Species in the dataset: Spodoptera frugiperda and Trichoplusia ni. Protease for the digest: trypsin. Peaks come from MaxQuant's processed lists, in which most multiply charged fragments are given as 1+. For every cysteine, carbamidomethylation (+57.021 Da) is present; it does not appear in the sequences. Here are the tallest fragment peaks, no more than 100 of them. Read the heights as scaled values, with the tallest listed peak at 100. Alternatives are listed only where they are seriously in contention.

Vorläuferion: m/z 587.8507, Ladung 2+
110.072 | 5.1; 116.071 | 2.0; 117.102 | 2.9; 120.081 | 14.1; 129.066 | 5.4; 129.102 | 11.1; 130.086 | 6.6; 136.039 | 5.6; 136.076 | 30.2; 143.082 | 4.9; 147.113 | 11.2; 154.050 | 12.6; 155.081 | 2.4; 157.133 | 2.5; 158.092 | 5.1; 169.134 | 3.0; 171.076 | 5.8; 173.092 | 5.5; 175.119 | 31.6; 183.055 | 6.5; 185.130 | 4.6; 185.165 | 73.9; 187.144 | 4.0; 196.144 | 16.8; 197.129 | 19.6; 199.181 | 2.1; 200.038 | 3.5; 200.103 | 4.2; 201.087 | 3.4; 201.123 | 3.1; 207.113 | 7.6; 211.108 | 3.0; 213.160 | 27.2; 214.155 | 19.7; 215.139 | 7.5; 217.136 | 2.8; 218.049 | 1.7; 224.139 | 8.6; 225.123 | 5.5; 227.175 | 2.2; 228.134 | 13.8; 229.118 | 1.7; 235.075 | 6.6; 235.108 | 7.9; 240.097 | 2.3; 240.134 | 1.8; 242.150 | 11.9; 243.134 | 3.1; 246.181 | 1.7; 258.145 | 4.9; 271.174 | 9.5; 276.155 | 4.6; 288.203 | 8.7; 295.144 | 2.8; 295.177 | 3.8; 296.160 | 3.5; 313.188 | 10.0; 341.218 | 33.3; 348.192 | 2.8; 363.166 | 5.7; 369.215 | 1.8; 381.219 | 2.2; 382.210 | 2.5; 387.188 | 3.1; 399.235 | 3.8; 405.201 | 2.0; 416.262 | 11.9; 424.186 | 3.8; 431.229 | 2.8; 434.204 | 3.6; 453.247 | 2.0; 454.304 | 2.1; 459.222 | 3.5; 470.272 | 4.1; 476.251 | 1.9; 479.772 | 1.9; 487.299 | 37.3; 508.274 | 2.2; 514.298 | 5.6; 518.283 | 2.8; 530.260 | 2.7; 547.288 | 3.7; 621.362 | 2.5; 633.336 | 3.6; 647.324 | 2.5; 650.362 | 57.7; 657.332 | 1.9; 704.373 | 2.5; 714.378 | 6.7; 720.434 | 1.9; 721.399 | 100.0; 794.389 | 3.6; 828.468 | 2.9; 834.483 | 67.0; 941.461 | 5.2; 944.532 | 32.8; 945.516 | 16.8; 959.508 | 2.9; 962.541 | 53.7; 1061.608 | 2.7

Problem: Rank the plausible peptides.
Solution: LVQLAYAQIR
How sure: almost certain

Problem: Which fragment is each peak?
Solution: y1+ +R at 175.119; y2+ +I at 288.203; y3+ +Q at 416.262; y4+ +A at 487.299; y5+ +Y at 650.362; y6+ +A at 721.399; y7+ +L at 834.483; y8+ +Q at 962.541; y9+ +V at 1061.608; b2+ +LV at 213.160; b3+ +Q at 341.218; b4+ +L at 454.304; y1-NH3+ at 158.092; y2-NH3+ at 271.174; y3-NH3+ at 399.235; y4-NH3+ at 470.272; y5-NH3+ at 633.336; y6-NH3+ at 704.373; y8-NH3+ at 945.516; a2+ at 185.165; internal LA-CO at 157.133; internal LA at 185.130; internal AQ at 200.103; internal AY-CO at 207.113; internal QL-CO at 214.155; internal VQ at 228.134; internal AY at 235.108; internal QL at 242.150; internal QLA at 313.188; internal LAY at 348.192; internal YAQ at 363.166; internal AYAQ at 434.204; internal QLAY at 476.251; Y immonium at 136.076